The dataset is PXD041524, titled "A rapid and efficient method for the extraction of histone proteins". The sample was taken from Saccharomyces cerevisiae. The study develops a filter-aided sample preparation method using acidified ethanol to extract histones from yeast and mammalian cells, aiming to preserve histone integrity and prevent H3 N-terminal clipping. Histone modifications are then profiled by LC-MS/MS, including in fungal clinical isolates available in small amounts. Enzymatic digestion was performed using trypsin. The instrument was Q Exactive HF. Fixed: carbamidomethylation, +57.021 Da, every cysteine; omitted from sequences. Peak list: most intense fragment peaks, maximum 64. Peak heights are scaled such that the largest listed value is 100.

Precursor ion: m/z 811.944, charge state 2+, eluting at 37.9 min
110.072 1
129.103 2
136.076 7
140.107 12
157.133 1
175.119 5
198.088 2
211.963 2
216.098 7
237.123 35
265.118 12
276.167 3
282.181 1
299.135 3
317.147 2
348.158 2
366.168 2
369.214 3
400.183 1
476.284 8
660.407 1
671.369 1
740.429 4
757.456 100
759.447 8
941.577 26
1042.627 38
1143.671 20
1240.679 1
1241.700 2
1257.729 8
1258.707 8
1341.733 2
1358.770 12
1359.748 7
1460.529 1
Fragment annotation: y1 = 175.12 | y2 = 276.17 | y4 = 476.28 | y5 = 660.41 | y6 = 757.46 | y7 = 941.58 | y8 = 1042.63 | y9 = 1143.67 | y10 = 1257.73 | y11 = 1358.77 | b2 = 265.12 | b3 = 366.17 | y6-NH3 = 740.43 | y10-NH3 = 1240.68 | y11-NH3 = 1341.73 | y11-NH3^2+ = 671.37 | b3-H2O = 348.16 | a2 = 237.12 | int TN-H2O = 198.09 | int TN = 216.10 | int K(prop)P = 282.18 | int TNT-H2O = 299.14 | int TNT = 317.15 | int PK(prop)S = 369.21 | Y immonium = 136.08
Proposed peptides:
* TYTNTTK(prop)PK(prop)SITR: high, 90%
Formula: C71H119N19O24
Intensity explained: 87%
Precursor neutral mass: 1621.873 Da